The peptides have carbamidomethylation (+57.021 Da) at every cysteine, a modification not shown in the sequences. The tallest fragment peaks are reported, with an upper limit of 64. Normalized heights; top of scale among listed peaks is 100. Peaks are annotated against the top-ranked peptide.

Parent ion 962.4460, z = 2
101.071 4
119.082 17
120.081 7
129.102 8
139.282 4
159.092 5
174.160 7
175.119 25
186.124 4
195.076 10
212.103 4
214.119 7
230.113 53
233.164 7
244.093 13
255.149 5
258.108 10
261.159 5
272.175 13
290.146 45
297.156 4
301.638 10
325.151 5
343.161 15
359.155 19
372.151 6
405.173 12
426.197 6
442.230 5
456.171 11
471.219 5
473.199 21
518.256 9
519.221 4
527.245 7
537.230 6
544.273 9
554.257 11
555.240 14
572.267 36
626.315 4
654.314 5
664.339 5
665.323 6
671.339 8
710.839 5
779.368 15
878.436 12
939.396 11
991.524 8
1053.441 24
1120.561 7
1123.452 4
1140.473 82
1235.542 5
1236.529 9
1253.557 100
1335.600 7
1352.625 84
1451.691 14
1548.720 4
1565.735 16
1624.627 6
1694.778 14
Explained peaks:
175.119,y1
290.146,y2
405.173,y3
518.256,y4
665.323,y5
779.368,y6
939.396,y7
1053.441,y8
1140.473,y9
1253.557,y10
1352.625,y11
1451.691,y12
1565.735,y13
1694.778,y14
230.113,b2
359.155,b3
473.199,b4
572.267,b5
671.339,b6
1123.452,y9-NH3
1235.542,y10-H2O
1236.529,y10-NH3
1335.600,y11-NH3
1548.720,y13-NH3
212.103,b2-H2O
456.171,b4-NH3
554.257,b5-H2O
555.240,b5-NH3
654.314,b6-NH3
544.273,a5
186.124,int. NV-CO
214.119,int. NV
233.164,int. FL-CO
244.093,int. EN
258.108,int. QE
261.159,int. FL
325.151,int. ENV-H2O
343.161,int. ENV
372.151,int. QEN
442.230,int. ENVV
471.219,int. QENV
101.071,immonium Q
120.081,immonium F
Sequence: TQENVVLSNCNFLDDR [very high]
Modified residues: only the fixed ones | Formula: C79H126N24O30S | Intensity explained: 83% | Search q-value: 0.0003 | Residues whose order the peaks leave open: T1-Q2

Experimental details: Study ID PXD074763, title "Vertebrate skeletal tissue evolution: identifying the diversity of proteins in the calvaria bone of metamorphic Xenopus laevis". The analysed material came from Xenopus laevis. The peptides come from proteins digested with trypsin. Mass spectrometer: Q Exactive HF-X. Fragmentation method: HCD.